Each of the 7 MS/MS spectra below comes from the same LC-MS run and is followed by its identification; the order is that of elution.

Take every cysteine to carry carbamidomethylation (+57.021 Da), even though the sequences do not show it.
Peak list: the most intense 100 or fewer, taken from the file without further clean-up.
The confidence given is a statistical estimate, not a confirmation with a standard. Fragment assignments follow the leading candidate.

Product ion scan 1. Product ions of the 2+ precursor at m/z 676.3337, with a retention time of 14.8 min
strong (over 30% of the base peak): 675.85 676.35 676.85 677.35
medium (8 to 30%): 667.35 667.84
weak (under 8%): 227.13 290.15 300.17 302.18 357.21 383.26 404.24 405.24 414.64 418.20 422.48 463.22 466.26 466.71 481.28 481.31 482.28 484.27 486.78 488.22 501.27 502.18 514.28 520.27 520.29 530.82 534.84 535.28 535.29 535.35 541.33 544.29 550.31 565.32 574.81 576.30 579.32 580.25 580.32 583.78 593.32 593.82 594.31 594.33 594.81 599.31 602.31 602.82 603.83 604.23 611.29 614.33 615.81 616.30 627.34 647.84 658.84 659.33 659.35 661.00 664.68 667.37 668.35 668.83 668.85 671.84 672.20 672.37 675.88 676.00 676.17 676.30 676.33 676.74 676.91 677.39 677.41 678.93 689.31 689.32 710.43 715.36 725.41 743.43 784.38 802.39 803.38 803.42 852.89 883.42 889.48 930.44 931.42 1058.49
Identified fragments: y4 (550.31), y7 (889.48), b4 (463.22), b6 (689.31), b7 (802.39), b8 (930.44), b9 (1058.49), b10 2+ (593.82), y3-H2O (404.24), b7-H2O (784.38), p-H2O 2+ (667.35)
Leading candidate: KSCSPELQQKF 99%

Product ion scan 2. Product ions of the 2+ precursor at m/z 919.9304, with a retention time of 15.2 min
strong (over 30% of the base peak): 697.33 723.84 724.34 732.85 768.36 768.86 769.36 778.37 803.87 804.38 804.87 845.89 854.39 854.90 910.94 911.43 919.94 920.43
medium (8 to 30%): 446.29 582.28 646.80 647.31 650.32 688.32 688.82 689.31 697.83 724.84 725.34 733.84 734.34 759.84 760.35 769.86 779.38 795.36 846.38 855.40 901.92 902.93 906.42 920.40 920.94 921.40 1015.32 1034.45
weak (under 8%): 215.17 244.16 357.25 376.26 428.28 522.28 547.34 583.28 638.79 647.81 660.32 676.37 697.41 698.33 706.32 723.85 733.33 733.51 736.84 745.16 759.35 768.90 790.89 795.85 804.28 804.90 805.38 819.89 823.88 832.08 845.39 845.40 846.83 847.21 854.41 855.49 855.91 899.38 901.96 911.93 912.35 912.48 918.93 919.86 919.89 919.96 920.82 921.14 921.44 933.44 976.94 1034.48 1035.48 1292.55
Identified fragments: y5 (446.29), y6 (547.34), y7 (676.37), y9 (933.44), b4 (522.28), b5 (650.32), b6 (778.37), b7 (906.42), b8 (1034.45), b9 2+ (582.28), b10 (1292.55), b10 2+ (646.80), b11 2+ (697.33), b12 2+ (732.85), b13 2+ (768.36), b14 2+ (803.87), b15 2+ (854.39), y2-H2O (215.17), y4-H2O (357.25), y5-H2O (428.28), b3-H2O (376.26), b6-H2O (760.35), p-H2O 2+ (910.94), b6 13C (779.38)
Leading candidate: HQQQQQQQEETAAATL 99%

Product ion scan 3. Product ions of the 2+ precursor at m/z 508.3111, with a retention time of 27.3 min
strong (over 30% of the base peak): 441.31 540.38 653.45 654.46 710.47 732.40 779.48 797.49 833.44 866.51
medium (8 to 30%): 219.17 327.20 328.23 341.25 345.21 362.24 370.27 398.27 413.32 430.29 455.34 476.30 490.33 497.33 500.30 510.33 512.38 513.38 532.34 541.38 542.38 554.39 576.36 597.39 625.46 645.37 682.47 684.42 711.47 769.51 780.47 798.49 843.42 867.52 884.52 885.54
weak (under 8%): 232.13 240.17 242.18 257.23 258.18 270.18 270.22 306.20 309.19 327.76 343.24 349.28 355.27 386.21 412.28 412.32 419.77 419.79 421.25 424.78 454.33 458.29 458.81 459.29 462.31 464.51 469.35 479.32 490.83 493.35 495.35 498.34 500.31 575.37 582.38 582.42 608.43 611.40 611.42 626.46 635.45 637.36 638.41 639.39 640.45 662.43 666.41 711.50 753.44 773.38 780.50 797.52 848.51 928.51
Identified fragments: y2 (219.17), y3 (306.20), y5 (476.30), y6 (575.37), b3 (257.23), b4 (328.23), b5 (441.31), b6 (540.38), b7 (653.45), b8 (710.47), b9 (797.49), b10 (884.52), y4-H2O (345.21), y5-H2O (458.29), b3-NH3 (240.17), b7-H2O (635.45), b9-H2O (779.48), b10-H2O (866.51), a5 (413.32), a6 (512.38), a7 (625.46), a8 (682.47), a9 (769.51), b6 13C (541.38), b8 13C (711.47)
Leading candidate: AKGALVLGSSL 99%

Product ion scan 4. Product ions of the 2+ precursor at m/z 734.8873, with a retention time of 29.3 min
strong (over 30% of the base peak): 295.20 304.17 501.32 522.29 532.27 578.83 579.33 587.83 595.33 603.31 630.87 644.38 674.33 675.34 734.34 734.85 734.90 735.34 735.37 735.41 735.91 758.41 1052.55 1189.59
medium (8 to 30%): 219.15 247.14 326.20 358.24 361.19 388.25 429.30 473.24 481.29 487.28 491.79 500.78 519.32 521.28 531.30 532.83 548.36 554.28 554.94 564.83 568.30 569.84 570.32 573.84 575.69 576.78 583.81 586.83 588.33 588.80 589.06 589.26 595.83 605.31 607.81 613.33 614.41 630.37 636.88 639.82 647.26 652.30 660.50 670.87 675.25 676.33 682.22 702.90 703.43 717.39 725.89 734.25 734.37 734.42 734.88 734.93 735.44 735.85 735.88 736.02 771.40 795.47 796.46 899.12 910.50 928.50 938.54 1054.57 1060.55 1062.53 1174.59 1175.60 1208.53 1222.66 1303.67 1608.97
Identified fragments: y2 (295.20), y7 (795.47), y10 (1052.55), y12 (1222.66), b2 (247.14), b3 (304.17), b5 (532.27), b6 (603.31), b7 (674.33), b12 (1174.59), b12 2+ (587.83), b13 2+ (644.38), a2 (219.15), p-H2O 2+ (725.89), b7 13C (675.25)
Leading candidate: M(+15.99)VGLDAAGKTTILY 99%

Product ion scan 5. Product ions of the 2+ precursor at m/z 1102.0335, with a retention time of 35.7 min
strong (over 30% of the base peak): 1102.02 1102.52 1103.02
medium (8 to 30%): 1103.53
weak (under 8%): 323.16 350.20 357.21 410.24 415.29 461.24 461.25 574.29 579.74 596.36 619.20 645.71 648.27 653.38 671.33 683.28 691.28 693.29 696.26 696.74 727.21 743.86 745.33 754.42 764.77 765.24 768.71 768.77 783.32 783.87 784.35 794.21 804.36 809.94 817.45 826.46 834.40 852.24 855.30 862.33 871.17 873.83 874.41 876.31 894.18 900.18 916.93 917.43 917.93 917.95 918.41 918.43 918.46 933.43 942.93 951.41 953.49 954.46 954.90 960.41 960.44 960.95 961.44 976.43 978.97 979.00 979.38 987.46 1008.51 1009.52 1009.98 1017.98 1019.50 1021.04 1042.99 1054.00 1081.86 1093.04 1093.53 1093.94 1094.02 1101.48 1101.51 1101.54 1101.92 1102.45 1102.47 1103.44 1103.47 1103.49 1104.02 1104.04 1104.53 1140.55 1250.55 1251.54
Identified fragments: y4 (461.24), y6 (691.28), y7 (804.36), y8 (951.41), y11 (1250.55), y17 2+ (916.93), y18 2+ (960.44), b6 (596.36), b7 (653.38), b8 (754.42), b10 (953.49), y8-H2O (933.43), p-H2O 2+ (1093.53), b10 13C (954.46), y11 13C (1251.54)
Leading candidate: VALSPQGTAQGELFLDDGHTF 99%

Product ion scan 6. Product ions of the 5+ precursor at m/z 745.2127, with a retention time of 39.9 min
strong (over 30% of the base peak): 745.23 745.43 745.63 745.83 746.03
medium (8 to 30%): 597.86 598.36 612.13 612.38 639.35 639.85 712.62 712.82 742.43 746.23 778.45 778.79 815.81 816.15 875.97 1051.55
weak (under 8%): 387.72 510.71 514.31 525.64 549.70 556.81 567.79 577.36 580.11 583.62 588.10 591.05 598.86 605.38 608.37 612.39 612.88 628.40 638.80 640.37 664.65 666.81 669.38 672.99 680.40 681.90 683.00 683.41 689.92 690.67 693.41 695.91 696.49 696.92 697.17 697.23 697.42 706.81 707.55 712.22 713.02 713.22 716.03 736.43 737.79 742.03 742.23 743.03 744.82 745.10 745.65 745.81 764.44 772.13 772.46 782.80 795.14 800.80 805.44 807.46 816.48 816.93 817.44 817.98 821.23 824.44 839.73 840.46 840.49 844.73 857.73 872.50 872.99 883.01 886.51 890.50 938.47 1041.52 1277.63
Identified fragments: y6 (639.35), y8 (824.44), y9 (938.47), y10 (1051.55), y12 (1277.63), y13 2+ (695.91), b11 2+ (597.86)
Leading candidate: RDGRGALQNIIPASTGAAKAVGKVIPELNGKLTGMAF 90%

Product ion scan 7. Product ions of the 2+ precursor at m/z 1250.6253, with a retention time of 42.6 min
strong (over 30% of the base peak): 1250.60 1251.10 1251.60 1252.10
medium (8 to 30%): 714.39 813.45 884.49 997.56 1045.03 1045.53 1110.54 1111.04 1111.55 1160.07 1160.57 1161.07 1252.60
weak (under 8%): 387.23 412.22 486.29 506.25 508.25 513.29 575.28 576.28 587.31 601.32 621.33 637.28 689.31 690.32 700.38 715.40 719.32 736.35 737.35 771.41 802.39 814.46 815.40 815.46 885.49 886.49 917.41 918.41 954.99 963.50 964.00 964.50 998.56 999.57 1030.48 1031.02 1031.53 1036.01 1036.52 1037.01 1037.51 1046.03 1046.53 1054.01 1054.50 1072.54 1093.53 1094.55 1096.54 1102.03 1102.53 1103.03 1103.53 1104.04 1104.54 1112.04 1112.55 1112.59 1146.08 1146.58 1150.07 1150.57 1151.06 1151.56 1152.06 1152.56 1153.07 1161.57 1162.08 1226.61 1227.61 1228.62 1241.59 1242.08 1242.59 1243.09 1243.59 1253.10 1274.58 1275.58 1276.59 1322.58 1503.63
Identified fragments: y3 (412.22), y4 (575.28), y5 (689.31), y6 (802.39), y7 (917.41), y8 (1030.48), y10 (1274.58), y12 (1503.63), y20 2+ (1150.07), b4 (387.23), b5 (486.29), b6 (601.32), b7 (714.39), b8 (813.45), b9 (884.49), b10 (997.56), b11 (1111.55), b12 (1226.61), b18 2+ (963.50), b19 2+ (1045.03), b20 2+ (1110.54), b21 2+ (1160.07), b11-H2O (1093.53), b11-NH3 (1094.55), p-H2O 2+ (1241.59), y4 13C (576.28), y5 13C (690.32), b7 13C (715.40), b8 13C (814.46), b9 13C (885.49), y7 13C (918.41), b10 13C (998.56), b12 13C (1227.61)
Leading candidate: NSGKVDIVAINDPFIDLNYMVY 99%

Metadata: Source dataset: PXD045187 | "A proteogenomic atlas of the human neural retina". Organism of origin: Homo sapiens. Retina homogenised, reduced/alkylated, in-solution digestion with trypsin, chymotrypsin or LysC+AspN; Evosep One C18 (30 samples/day), timsTOF Pro 2, positive mode dda-PASEF. Experimental condition: material: neural retina; clinical group: healthy (no visual impairment). Enzyme used for proteolysis: chymotrypsin. What were the spectra measured on? timsTOF Pro 2. MS2 resolution: low (0.5 m/z tolerance).